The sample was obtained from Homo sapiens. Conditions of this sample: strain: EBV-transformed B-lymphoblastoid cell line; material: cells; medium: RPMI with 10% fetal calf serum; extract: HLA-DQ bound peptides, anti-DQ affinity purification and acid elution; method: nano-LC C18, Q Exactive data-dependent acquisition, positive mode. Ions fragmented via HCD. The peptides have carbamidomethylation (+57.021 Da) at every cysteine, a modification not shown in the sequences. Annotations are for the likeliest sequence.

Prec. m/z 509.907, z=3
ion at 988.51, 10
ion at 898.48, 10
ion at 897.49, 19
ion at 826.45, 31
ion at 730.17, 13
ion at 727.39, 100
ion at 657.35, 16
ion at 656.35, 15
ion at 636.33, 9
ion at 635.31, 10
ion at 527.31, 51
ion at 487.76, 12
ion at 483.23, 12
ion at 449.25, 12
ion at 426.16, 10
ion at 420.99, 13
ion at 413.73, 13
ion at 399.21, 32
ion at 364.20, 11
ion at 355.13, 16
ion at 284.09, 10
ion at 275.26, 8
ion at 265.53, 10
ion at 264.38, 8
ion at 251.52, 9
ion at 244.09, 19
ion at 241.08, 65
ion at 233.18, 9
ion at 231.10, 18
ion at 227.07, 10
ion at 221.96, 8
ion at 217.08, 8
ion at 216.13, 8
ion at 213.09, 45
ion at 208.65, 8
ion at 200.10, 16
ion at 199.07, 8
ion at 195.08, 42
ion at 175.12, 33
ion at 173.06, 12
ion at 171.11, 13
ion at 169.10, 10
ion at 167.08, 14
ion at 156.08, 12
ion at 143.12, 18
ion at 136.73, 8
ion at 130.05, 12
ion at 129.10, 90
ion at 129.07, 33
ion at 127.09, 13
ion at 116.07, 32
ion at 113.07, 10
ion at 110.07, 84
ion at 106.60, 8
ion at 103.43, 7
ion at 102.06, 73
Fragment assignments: a1 (102.06), imm(H) (110.07), internal GA (129.07), internal AV-CO (143.12), internal AV (171.11), internal DG (173.06), y1 (175.12), internal GAA (200.10), internal KS (216.13), a2 (231.10), b2-H2O (241.08), internal DGA (244.09), y6^2 (364.20), y3 (399.21), y7^2 (413.73), y8^2 (449.25), y4 (527.31), y12^2 (635.31), y5 (656.35), y6 (727.39), y7 (826.45), y8 (897.49)
Potential peptides:
1. EEEDGAAVAEKSHR, 0.99
Modified residues: none
Intensity explained: 57%
Species: Homo sapiens
Measured neutral mass: 1526.699 Da